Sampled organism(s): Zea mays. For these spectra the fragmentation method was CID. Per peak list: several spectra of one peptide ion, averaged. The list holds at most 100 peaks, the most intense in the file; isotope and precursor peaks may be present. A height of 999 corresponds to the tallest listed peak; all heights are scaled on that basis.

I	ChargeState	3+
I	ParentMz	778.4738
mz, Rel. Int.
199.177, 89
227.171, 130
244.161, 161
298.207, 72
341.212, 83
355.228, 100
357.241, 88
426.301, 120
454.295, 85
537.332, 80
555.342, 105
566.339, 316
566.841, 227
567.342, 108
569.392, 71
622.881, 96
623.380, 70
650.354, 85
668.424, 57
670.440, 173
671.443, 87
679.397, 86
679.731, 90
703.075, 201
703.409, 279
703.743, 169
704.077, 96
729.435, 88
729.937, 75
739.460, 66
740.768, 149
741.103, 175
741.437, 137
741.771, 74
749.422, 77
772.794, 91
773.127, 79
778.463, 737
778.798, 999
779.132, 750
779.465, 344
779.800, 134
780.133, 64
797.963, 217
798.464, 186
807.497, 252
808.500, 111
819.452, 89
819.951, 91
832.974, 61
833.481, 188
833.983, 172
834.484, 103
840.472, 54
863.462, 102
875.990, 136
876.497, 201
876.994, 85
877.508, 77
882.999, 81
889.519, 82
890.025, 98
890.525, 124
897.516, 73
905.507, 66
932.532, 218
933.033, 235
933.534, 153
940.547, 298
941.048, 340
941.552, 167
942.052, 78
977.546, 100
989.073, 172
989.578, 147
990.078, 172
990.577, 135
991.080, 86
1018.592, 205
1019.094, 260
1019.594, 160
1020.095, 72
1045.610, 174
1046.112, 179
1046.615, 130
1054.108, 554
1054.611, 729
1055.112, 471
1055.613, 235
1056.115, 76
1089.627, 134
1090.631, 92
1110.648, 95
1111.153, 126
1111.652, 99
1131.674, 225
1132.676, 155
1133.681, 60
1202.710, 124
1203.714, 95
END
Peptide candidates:
- LLAGVTIAHGGVLPNIHTVLLPK: very strong
PTMs: none | Molecular formula: C109H185N29O27 | Matched intensity: 90% | Backbone bonds with an ion: 17 of 22 | Residues the ladder does not order: G10-V12, P14-I16, P22-K23
Labelled peaks:
m/z 244.161: y2
m/z 357.241: y3
m/z 569.392: y5
m/z 670.440: y6
m/z 807.497: y7
m/z 1131.674: y10
m/z 566.339: y10++
m/z 622.881: y11++
m/z 729.435: y14++
m/z 797.963: y15++
m/z 833.481: y16++
m/z 890.025: y17++
m/z 940.547: y18++
m/z 1018.592: y20++
m/z 679.397: y20+++
m/z 1054.108: y21++
m/z 703.075: y21+++
m/z 1110.648: y22++
m/z 740.768: y22+++
m/z 227.171: b2
m/z 298.207: b3
m/z 355.228: b4
m/z 454.295: b5
m/z 555.342: b6
m/z 668.424: b7
m/z 739.460: b8
m/z 1089.627: b12
m/z 1202.710: b13
m/z 882.999: b18++
m/z 932.532: b19++
m/z 989.073: b20++
m/z 1045.610: b21++
m/z 537.332: b6-H2O
m/z 199.177: a2
m/z 426.301: a5
m/z 772.794: parent-NH3+++
m/z 778.463: parent+++
m/z 341.212: internal LAGV
m/z 566.841: y10++ isotope
m/z 567.342: y10++ 2nd isotope
m/z 623.380: y11++ isotope
m/z 671.443: y6 isotope
m/z 679.731: y20+++ isotope
m/z 703.409: y21+++ isotope
m/z 703.743: y21+++ 2nd isotope
m/z 704.077: y21+++ 3rd isotope
m/z 729.937: y14++ isotope
m/z 741.103: y22+++ isotope
m/z 741.437: y22+++ 2nd isotope
m/z 741.771: y22+++ 3rd isotope
m/z 773.127: parent-NH3+++ isotope
m/z 778.798: parent+++ isotope
m/z 779.132: parent+++ 2nd isotope
m/z 779.465: parent+++ 3rd isotope
m/z 798.464: y15++ isotope
m/z 808.500: y7 isotope
m/z 833.983: y16++ isotope
m/z 834.484: y16++ 2nd isotope
m/z 890.525: y17++ isotope
m/z 933.033: b19++ isotope
m/z 933.534: b19++ 2nd isotope
m/z 941.048: y18++ isotope
m/z 941.552: y18++ 2nd isotope
m/z 942.052: y18++ 3rd isotope
m/z 989.578: b20++ isotope
m/z 990.078: b20++ 2nd isotope
m/z 990.577: b20++ 3rd isotope
m/z 1019.094: y20++ isotope
m/z 1019.594: y20++ 2nd isotope
m/z 1020.095: y20++ 3rd isotope
m/z 1046.112: b21++ isotope
m/z 1046.615: b21++ 2nd isotope
m/z 1054.611: y21++ isotope
m/z 1055.112: y21++ 2nd isotope
m/z 1055.613: y21++ 3rd isotope
m/z 1090.631: b12 isotope
m/z 1111.153: y22++ isotope
m/z 1111.652: y22++ 2nd isotope
m/z 1132.676: y10 isotope
m/z 1133.681: y10 2nd isotope
m/z 1203.714: b13 isotope